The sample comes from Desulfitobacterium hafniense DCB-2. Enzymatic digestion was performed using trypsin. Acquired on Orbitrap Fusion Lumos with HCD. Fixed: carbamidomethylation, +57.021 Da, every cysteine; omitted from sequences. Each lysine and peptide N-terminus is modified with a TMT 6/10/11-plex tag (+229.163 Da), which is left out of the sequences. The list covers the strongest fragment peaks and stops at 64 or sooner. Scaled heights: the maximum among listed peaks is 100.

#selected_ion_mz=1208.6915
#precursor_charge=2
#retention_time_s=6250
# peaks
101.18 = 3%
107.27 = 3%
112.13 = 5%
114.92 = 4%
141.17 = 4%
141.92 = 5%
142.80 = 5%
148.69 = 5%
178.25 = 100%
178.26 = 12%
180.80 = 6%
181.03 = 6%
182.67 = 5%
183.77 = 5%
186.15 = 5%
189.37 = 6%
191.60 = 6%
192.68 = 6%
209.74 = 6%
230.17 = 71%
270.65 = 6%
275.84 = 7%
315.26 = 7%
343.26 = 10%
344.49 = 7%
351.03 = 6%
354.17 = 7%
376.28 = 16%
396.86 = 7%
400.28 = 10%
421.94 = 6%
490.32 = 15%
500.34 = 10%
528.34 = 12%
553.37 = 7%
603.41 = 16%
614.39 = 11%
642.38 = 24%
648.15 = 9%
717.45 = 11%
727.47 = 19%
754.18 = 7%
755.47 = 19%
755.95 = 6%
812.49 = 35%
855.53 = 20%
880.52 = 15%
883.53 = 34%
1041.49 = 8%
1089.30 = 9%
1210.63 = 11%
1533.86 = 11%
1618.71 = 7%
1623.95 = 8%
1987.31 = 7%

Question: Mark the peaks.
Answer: cleaved tag at 230.17, a1 at 315.26, b1 at 343.26, y1 at 376.28, b2 at 400.28, y2 at 490.32, a3 at 500.34, b3 at 528.34, y3 at 603.41, a4 at 614.39, b4 at 642.38, y4 at 717.45, a5 at 727.47, b5 at 755.47, b6 at 812.49, a7 at 855.53, y5 at 880.52, b7 at 883.53, y8 at 1210.63, y11 at 1533.86

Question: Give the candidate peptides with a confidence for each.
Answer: LGQNLGAPILTNDYNLNK
Confidence in the match: 0.99
Also possible: none found

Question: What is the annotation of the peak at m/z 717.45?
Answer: m/z 717.45 represents y4, namely the last 4 residues (NLNK), charge 1+.

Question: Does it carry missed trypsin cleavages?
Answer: It has none.

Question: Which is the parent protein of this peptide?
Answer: PilT protein domain protein (Dhaf_0393, B8G1T7), residues 264 to 281.

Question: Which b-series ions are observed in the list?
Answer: b1, b2, b3, b4, b5, b6 and b7.